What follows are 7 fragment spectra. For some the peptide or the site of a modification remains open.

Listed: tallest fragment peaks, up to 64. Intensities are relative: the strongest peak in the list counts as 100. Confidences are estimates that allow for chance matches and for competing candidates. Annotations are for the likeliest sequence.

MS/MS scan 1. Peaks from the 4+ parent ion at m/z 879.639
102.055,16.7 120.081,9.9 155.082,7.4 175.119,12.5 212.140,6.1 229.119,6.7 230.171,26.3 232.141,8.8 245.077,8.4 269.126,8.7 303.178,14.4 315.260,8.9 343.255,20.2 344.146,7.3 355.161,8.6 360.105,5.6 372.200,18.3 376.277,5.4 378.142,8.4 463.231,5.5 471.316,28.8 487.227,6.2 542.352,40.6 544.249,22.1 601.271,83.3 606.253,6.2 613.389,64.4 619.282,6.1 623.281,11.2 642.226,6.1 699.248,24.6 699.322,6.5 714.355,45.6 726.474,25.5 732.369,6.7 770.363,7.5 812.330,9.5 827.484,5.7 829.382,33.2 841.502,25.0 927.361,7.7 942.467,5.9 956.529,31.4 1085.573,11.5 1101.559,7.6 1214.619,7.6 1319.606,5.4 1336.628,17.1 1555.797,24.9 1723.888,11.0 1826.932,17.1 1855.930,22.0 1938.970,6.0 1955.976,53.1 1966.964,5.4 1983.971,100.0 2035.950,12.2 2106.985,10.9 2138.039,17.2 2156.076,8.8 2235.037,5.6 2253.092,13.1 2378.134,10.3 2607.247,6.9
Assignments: 175.119: y1 +R; 232.141: y2 +G; 303.178: y3 +A; 642.226: y6 +GDS[Phospho]; 699.248: y7 +G; 812.330: y8 +L; 927.361: y9 +D; 343.255: b1 +[TMT6plex]-L; 471.316: b2 +Q; 542.352: b3 +A; 613.389: b4 +A; 726.474: b5 +L; 841.502: b6 +D; 956.529: b7 +D; 1085.573: b8 +E; 1214.619: b9 +E; 1555.797: b13; 1723.888: b15 +PA; 1983.971: b17 +ME; 2138.039: b19 +PG; 372.200: y4-H3PO4; 487.227: y5-H3PO4; 544.249: y6-H3PO4; 601.271: y7-H3PO4; 714.355: y8-H3PO4; 829.382: y9-H3PO4; 942.467: y10-H3PO4; 2378.134: b22-H3PO4; 315.260: a1; 1955.976: a17; 155.082: PG internal; 229.119: LD internal; 245.077: DE internal; 269.126: PGN internal; 344.146: LDD internal; 360.105: DDE internal; 102.055: Imm-E; 230.171: intact tag
Suggested sequence: [TMT6plex]-LQAALDDEEAGGRPAMEPGNGS[Phospho]LDLGGDS[Phospho]AGR
Confidence in the match: secure
Formula: C134[13C]4H226N41[15N]O59P2S
Theoretical neutral mass: 3514.5276 Da
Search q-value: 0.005
Protein: Heterogeneous nuclear ribonucleoprotein U (HNRNPU, Q00839)
Protein's organism: Homo sapiens

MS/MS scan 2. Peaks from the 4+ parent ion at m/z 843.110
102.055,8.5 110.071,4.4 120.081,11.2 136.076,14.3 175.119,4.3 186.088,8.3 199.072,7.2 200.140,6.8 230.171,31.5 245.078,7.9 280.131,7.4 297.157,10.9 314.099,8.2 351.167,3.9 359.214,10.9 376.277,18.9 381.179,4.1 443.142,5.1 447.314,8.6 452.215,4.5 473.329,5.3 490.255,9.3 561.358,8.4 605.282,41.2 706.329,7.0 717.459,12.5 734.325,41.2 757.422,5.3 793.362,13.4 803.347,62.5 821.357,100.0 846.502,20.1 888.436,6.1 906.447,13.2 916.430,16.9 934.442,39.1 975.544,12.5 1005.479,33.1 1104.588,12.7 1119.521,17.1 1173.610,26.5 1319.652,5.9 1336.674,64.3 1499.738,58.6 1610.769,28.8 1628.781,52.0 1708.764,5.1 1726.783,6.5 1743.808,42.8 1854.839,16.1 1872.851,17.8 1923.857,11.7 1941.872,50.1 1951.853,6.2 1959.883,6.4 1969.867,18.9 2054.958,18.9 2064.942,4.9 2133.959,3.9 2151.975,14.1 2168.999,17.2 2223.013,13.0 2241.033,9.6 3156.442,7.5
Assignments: 376.277: y1 +K[TMT6plex]; 447.314: y2 +A; 561.358: y3 +N; 717.459: y4 +R; 846.502: y5 +E; 975.544: y6 +E; 1104.588: y7 +E; 359.214: b1 +[TMT6plex]-E; 490.255: b2 +M; 605.282: b3 +D; 734.325: b4 +E; 821.357: b5 +S; 934.442: b6 +L; 1005.479: b7 +A; 1119.521: b8 +N; 1173.610: y8-H3PO4; 1336.674: y9-H3PO4; 1499.738: y10-H3PO4; 1628.781: y11-H3PO4; 1743.808: y12-H3PO4; 1872.851: y13-H3PO4; 803.347: b5-H2O; 916.430: b6-H2O; 706.329: a4; 793.362: a5; 906.447: a6; 186.088: AN internal; 245.078: DE internal; 102.055: Imm-E; 136.076: Imm-Y; 230.171: intact tag
Suggested sequence: [TMT6plex]-EMDESLANLS[Phospho]EDEYYS[Phospho]EEERNAK[TMT6plex]
Confidence in the match: secure
Formula: C129[13C]8H213N31[15N]2O59P2S
Theoretical neutral mass: 3368.4086 Da
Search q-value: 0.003
Protein: Lysine-specific histone demethylase 1A (KDM1A, O60341)
Protein's organism: Homo sapiens

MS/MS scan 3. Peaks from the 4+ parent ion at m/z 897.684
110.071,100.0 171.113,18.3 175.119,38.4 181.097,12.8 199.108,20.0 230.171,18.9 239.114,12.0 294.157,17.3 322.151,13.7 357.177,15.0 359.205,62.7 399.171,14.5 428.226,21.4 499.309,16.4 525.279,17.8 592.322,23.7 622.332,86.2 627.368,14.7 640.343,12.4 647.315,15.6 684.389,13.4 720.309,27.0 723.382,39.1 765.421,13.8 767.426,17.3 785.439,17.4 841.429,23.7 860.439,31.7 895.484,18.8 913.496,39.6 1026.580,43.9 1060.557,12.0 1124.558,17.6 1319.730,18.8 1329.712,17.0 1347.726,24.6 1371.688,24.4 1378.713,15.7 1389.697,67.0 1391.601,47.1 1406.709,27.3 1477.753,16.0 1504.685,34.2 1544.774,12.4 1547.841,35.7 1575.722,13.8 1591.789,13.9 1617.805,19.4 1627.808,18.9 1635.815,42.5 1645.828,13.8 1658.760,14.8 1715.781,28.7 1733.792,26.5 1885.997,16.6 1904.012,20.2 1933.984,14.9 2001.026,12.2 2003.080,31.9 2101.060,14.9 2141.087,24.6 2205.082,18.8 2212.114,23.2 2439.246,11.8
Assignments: 175.119: y1 +R; 359.205: y3 +PS; 720.309: y6 +PPS[Phospho]; 1124.558: b8; 1544.774: b12; 1645.828: b13 +T; 2101.060: b18; 428.226: y4-H3PO4; 525.279: y5-H3PO4; 622.332: y6-H3PO4; 723.382: y7-H3PO4; 860.439: y8-H3PO4; 1060.557: y10-H3PO4; 1389.697: y13-H3PO4; 499.309: b3-H3PO4; 627.368: b4-H3PO4; 684.389: b5-H3PO4; 785.439: b6-H3PO4; 913.496: b7-H3PO4; 1026.580: b8-H3PO4; 1347.726: b11-H3PO4; 1547.841: b13-H3PO4; 1627.808: b13-H2O; 1904.012: b17-H3PO4; 2003.080: b18-H3PO4; 171.113: TP-CO internal; 181.097: TP-H2O internal; 199.108: TP internal; 239.114: HT internal; 322.151: PSH internal; 357.177: PTTG internal; 110.071: Imm-H; 230.171: intact tag
Suggested sequence: [TMT6plex]-S[Phospho]LSQGTQLPSHVTPTTGVPTMSLHTPPS[Phospho]PSR
Confidence in the match: uncertain
Close rivals: [TMT6plex]-SLS[Phospho]QGTQLPSHVTPTTGVPTMSLHTPPS[Phospho]PSR (uncertain)
Protein: CCR4-NOT transcription complex subunit 2 (CNOT2, Q9NZN8)
Protein's organism: Homo sapiens

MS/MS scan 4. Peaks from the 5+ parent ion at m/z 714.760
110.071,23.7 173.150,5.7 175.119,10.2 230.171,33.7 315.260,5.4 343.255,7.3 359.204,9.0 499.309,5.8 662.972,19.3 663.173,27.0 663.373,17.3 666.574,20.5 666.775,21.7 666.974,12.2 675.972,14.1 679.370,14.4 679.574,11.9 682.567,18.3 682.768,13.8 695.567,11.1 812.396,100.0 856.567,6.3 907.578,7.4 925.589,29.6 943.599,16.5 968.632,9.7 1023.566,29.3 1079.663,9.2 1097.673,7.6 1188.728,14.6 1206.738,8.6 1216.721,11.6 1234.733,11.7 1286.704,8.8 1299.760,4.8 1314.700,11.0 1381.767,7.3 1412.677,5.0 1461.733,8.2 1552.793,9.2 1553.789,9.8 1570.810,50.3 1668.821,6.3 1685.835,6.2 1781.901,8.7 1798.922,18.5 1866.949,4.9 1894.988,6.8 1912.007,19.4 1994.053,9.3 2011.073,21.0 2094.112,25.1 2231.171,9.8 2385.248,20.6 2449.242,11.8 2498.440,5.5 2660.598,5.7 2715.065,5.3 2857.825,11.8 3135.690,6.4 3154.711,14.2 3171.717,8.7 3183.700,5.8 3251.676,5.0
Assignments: 175.119: y1 +R; 359.204: y3 +PS; 812.396: y6 +HC[Carbamidomethyl]R; 1570.810: y11; 1685.835: y12 +D; 1798.922: y13 +L; 1912.007: y14 +I; 2011.073: y15 +V; 2449.242: y19; 343.255: b1 +[TMT6plex]-I; 1412.677: b8; 1552.793: y11-H2O; 1553.789: y11-NH3; 1668.821: y12-NH3; 1781.901: y13-NH3; 1894.988: y14-NH3; 1994.053: y15-NH3; 2094.112: y16-CH4SO; 2231.171: y17-CH4SO; 2385.248: y19-CH4SO; 499.309: b3-H3PO4; 856.567: b4-H3PO4; 1023.566: b5-H3PO4; 1314.700: b8-H3PO4; 1461.733: b9-H3PO4; 1866.949: b12-H2O; 315.260: a1; 110.071: Imm-H; 230.171: intact tag
Suggested sequence: [TMT6plex]-ISS[Phospho]K[TMT6plex]S[Phospho]PGHM[Oxidation]VILDQTK[TMT6plex]GDHC[Carbamidomethyl]RPSR
Confidence in the match: uncertain
Close rivals: [TMT6plex]-IS[Phospho]SK[TMT6plex]S[Phospho]PGHM[Oxidation]VILDQTK[TMT6plex]GDHC[Carbamidomethyl]RPSR (uncertain)
Protein: SAFB-like transcription modulator (SLTM, Q9NWH9)
Protein's organism: Homo sapiens

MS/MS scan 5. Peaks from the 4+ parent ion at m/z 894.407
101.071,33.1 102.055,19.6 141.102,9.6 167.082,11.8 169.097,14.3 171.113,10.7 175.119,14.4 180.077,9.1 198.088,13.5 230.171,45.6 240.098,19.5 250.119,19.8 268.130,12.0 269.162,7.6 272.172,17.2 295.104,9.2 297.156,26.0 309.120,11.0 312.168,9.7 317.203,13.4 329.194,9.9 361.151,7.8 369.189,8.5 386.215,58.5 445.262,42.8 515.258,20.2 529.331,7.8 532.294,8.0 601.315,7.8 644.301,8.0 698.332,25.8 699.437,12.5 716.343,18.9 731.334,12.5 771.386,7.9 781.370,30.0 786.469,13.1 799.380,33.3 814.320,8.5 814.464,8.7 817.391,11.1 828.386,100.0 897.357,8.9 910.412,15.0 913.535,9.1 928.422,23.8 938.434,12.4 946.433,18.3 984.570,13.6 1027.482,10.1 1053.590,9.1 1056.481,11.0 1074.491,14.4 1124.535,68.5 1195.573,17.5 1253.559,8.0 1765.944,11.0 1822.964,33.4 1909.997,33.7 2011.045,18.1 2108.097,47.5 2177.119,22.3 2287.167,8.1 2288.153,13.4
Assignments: 175.119: y1 +R; 329.194: y3 +PG; 386.215: y4 +G; 515.258: y5 +E; 644.301: y6 +E; 731.334: y7 +S; 828.386: y8 +P; 1027.482: y10 +AQ; 1124.535: y11 +P; 1195.573: y12 +A; 1765.944: y16; 1822.964: y17 +G; 1909.997: y18 +S; 2011.045: y19 +T; 2108.097: y20 +P; 317.203: b1 +[TMT6plex]-S; 445.262: b2 +Q; 532.294: b3 +S; 814.320: b5 +S[Phospho]D; 312.168: y3-NH3; 369.189: y4-NH3; 938.434: y9-H2O; 2177.119: y21-H3PO4; 601.315: b4-H3PO4; 716.343: b5-H3PO4; 817.391: b6-H3PO4; 897.357: b6-H2O; 946.433: b7-H3PO4; 1074.491: b8-H3PO4; 141.102: AP-CO internal; 169.097: AP internal; 171.113: VA internal; 297.156: PAQ internal; 529.331: GGGK[TMT6plex] internal; 101.071: Imm-Q; 102.055: Imm-E; 230.171: intact tag
Suggested sequence: [TMT6plex]-SQSS[Phospho]DTEQQS[Phospho]PTSGGGK[TMT6plex]VAPAQPSEEGPGR
Confidence in the match: probable
Formula: C134[13C]8H232N40[15N]2O61P2
Theoretical neutral mass: 3573.6027 Da
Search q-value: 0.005
Protein: Eukaryotic translation initiation factor 4B (EIF4B, P23588)
Protein's organism: Homo sapiens

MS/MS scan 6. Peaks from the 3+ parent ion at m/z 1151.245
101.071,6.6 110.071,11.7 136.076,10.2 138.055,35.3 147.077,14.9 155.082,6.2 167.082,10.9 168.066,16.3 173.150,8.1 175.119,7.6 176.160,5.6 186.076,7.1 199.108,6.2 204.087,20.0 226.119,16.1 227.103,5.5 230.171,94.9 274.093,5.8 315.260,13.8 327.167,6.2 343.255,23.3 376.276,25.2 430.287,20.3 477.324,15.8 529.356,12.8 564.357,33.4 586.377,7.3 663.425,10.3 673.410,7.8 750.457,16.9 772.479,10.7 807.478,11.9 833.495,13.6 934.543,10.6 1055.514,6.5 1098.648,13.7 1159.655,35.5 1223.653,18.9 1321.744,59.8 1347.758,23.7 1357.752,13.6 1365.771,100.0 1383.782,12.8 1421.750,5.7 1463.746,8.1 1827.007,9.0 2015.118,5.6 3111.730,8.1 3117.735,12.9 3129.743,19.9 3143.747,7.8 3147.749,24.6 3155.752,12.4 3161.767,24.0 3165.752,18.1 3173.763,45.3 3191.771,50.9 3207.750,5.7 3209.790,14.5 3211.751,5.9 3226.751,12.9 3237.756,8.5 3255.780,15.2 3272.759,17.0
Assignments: 376.276: y1 +K[TMT6plex]; 477.324: y2 +T; 564.357: y3 +S; 663.425: y4 +V; 750.457: y5 +S; 1223.653: y9; 1421.750: y11 +PT; 343.255: b1 +[TMT6plex]-L; 430.287: b2 +S; 529.356: b3 +V; 586.377: b4 +G; 673.410: b5 +S; 772.479: b6 +V; 833.495: y6-CH4SO; 934.543: y7-CH4SO; 1159.655: y9-CH4SO; 1357.752: y11-CH4SO; 1098.648: b9-H3PO4; 1383.782: b12-H3PO4; 1463.746: b12-H2O; 1055.514: b18-H2O++; 315.260: a1; 327.167: TPQ internal; 101.071: Imm-Q; 230.171: intact tag
Suggested sequence: [TMT6plex]-LSVGSVT[Phospho]SRPSTPTLGT[Phospho]PTPQTM[Oxidation]SVSTK[TMT6plex]
Confidence in the match: outside chance
Close rivals: [TMT6plex]-LSVGSVTS[Phospho]RPSTPTLGT[Phospho]PTPQTM[Oxidation]SVSTK[TMT6plex] (outside chance); [TMT6plex]-LSVGSVTSRPST[Phospho]PTLGT[Phospho]PTPQTM[Oxidation]SVSTK[TMT6plex] (outside chance); [TMT6plex]-LSVGSVT[Phospho]SRPSTPT[Phospho]LGTPTPQTM[Oxidation]SVSTK[TMT6plex] (outside chance)

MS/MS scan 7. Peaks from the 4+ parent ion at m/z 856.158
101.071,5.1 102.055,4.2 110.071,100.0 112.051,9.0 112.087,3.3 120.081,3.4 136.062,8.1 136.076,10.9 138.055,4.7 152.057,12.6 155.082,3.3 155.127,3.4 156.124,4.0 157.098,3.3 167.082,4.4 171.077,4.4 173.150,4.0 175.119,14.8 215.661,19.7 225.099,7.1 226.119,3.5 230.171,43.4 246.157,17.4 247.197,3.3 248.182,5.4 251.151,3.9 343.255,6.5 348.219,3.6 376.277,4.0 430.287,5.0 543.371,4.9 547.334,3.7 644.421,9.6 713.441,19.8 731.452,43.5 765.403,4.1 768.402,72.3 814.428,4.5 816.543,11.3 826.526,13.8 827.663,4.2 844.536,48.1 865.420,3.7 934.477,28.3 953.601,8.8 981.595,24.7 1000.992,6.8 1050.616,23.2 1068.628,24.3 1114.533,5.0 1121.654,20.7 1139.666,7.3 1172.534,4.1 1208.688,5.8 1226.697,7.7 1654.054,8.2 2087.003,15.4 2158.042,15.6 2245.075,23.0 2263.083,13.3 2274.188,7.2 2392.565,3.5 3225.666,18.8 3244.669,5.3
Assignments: 175.119: y1 +R; 246.157: y2 +A; 768.402: y7; 343.255: b1 +[TMT6plex]-I; 430.287: b2 +S; 543.371: b3 +L; 644.421: b4 +T; 731.452: b5 +S; 844.536: b6 +L; 981.595: b7 +H; 1068.628: b8 +S; 1139.666: b9 +A; 1226.697: b10 +S; 934.477: y9-H3PO4; 713.441: b5-H2O; 826.526: b6-H2O; 1050.616: b8-H2O; 1121.654: b9-H2O; 1208.688: b10-H2O; 816.543: a6; 953.601: a7; 225.099: HS internal; 226.119: PQ internal; 251.151: LH internal; 101.071: Imm-Q; 102.055: Imm-E; 110.071: Imm-H; 112.087: Imm-R-NH3; 230.171: intact tag
Suggested sequence: [TMT6plex]-ISLTSLHSASSNTSLSGHRGS[Phospho]PS[Phospho]PPQAEAR
Confidence in the match: uncertain
Close rivals: [TMT6plex]-ISLTSLHSASS[Phospho]NTSLSGHRGSPS[Phospho]PPQAEAR (outside chance); [TMT6plex]-ISLTSLHSASSNTSLS[Phospho]GHRGSPS[Phospho]PPQAEAR (outside chance); [TMT6plex]-ISLTSLHSASSNTS[Phospho]LSGHRGSPS[Phospho]PPQAEAR (outside chance)

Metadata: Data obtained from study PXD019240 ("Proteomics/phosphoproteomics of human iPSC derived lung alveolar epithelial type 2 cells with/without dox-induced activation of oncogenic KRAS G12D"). Taxon: Homo sapiens. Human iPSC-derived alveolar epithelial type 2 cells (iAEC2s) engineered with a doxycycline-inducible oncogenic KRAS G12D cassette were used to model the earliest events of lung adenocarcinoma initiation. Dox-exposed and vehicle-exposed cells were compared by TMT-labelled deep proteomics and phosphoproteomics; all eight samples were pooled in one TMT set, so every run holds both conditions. Proteins were digested with trypsin. Spectrometer: Q Exactive HF-X. Multiply charged fragments may be listed at their singly charged m/z, since the data were charge-deconvoluted.